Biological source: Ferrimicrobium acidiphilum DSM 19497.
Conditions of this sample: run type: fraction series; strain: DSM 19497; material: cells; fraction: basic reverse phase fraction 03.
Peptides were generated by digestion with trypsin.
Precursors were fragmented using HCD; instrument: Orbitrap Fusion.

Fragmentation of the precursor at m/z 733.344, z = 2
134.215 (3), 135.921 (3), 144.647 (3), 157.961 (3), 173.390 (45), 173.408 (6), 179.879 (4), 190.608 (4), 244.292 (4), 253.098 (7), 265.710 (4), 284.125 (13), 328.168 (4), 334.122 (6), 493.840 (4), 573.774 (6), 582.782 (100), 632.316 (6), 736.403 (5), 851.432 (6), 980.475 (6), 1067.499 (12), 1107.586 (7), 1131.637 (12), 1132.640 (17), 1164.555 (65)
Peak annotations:
284.125: b3-H2O
573.774: y10-H2O 2+
582.782: y10 2+
632.316: y11 2+
736.403: y6
851.432: y7
980.475: y8
1067.499: y9
1164.555: y10
Peptide: DSVPSEDFSVVQ(deam)R (high, 90%)
PTMs: deamidation on Q12 | Backbone bonds with an ion: 6 of 12 | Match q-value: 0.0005 | Source protein: ABC1 atypical kinase-like domain-containing protein (ubiB1, A0A0D8FSK2) | Taxon: Ferrimicrobium acidiphilum | Order not shown by the fragments: D1-S2, F8-R13